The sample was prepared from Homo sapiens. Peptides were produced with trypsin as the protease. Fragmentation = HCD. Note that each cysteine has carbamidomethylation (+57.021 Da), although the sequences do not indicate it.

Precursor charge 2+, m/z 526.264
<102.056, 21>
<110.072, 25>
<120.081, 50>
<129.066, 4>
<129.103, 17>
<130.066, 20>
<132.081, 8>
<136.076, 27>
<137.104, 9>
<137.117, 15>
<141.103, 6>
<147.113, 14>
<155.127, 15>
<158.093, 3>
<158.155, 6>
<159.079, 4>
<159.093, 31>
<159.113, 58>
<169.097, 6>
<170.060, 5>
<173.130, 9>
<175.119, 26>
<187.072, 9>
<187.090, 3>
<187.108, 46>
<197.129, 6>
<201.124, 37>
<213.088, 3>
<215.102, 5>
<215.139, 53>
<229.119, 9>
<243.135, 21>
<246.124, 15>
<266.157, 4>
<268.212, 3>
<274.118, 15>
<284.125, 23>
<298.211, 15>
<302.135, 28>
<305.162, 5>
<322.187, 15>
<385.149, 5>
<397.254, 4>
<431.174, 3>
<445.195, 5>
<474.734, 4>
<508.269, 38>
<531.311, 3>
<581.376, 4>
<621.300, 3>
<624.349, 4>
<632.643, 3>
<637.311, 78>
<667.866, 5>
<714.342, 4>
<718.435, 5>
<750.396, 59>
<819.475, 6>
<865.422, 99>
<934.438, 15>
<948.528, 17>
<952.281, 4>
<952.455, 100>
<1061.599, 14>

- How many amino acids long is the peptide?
  The peptide is 8 residues long.

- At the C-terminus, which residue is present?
  Arginine (R)

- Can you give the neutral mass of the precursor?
  Taking the proton mass 1.00728 off the m/z and then multiplying by 2 gives 1050.513 Da.

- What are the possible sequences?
  VSDIQ[+0.9840]WFR
Confidence in the match: confident

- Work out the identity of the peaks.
  120.08 (F immonium), 158.09 (y1-NH3), 159.09 (W immonium), 159.11 (a2), 169.10 (b2-H2O), 175.12 (y1), 187.11 (b2), 201.12 (int(DI-CO)), 215.14 (int(IQ[+0.9840]-CO)), 229.12 (int(DI)), 243.14 (int(IQ[+0.9840])), 284.13 (b3-H2O), 302.14 (b3), 305.16 (y2-NH3), 322.19 (y2), 445.20 (int(SDIQ[+0.9840])), 508.27 (y3), 637.31 (y4), 750.40 (y5), 865.42 (y6), 934.44 (y7-H2O), 952.46 (y7)

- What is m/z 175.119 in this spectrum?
  What appears at m/z 175.119 is y1, namely the last residue (R), charge 1+.

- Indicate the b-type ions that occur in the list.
  b2 and b3.